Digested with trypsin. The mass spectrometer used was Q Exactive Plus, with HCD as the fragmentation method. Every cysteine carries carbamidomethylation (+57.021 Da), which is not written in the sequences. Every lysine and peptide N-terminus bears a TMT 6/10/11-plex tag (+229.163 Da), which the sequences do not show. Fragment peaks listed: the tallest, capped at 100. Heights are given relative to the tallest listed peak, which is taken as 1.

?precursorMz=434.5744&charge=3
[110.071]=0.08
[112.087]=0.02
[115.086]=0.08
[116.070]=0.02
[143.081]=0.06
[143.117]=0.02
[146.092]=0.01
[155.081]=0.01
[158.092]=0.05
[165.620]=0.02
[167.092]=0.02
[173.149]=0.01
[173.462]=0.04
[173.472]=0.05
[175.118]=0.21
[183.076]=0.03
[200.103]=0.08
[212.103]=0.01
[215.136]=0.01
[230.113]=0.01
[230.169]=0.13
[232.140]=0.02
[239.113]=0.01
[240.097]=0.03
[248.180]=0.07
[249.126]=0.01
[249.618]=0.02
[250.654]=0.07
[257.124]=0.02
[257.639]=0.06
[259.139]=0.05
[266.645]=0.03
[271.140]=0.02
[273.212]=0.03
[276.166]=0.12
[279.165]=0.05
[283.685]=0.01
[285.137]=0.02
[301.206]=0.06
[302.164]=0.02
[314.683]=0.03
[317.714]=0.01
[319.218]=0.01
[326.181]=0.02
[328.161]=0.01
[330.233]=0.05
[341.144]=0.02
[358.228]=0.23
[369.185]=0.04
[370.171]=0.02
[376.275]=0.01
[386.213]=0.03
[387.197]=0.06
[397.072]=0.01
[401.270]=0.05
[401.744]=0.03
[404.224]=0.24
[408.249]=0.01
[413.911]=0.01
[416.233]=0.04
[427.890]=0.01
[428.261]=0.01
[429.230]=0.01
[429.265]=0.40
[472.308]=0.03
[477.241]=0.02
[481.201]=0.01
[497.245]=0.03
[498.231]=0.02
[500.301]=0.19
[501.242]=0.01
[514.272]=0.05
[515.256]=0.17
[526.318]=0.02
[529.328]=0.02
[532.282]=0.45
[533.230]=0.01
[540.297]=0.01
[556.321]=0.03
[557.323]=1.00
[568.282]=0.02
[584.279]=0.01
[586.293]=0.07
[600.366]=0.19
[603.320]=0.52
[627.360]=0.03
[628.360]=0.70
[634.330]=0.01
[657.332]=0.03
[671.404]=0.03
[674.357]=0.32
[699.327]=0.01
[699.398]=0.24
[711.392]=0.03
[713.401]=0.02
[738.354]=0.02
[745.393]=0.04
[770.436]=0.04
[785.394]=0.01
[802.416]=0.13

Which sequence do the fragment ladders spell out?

A precursor at m/z 434.5744 with charge 3+ means a neutral mass of 1300.701 Da.

Here is the y series, read from the C-terminus and starting from water plus a proton (19.018):
y1 175.118: +156.100 = R
y2 276.166: +101.048 = T
y3 404.224: +128.058 = Q
y4 532.282: +128.058 = Q
y5 603.320: +71.038 = A
y6 674.357: +71.037 = A
y7 745.393: +71.036 = A
y8 802.416: +57.023 = G
End of the y ladder to MH+: 499.29 = maybe N + R, after taking off the terminal +229.16; order not shown

Series: b; read from: N-terminus; start: a proton (1.007):
b1 358.228: +357.221 = Q with the terminal +229.16
b2 429.265: +71.037 = A
b3 500.301: +71.036 = A
b4 557.323: +57.022 = G
b5 628.360: +71.037 = A
b6 699.398: +71.038 = A
b7 770.436: +71.038 = A

Assigned peptide QAAGAAAQQTR, theoretical mass 1300.705 Da.

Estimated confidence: near certain
Peak annotations: Imm-R-NH3 112.087 | internal AA-CO 115.086 | internal AA 143.081 | y1-NH3 158.092 | y1 175.118 | internal AQ 200.103 | internal QT-H2O 212.103 | internal QT 230.113 | intact tag 230.169 | internal QQ 257.124 | y4-H2O^2 257.639 | y2-NH3 259.139 | y4^2 266.645 | internal AAQ 271.140 | y2 276.166 | y5^2 302.164 | internal AQQ 328.161 | a1 330.233 | b1 358.228 | y3-H2O 386.213 | y3-NH3 387.197 | a2 401.270 | y3 404.224 | b2 429.265 | a3 472.308 | b3 500.301 | y4-H2O 514.272 | y4-NH3 515.256 | a4 529.328 | y4 532.282 | b4-NH3 540.297 | b4 557.323 | y5-NH3 586.293 | a5 600.366 | y5 603.320 | b5 628.360 | y6-NH3 657.332 | a6 671.404 | y6 674.357 | b6 699.398 | y7 745.393 | b7 770.436 | y8-NH3 785.394 | y8 802.416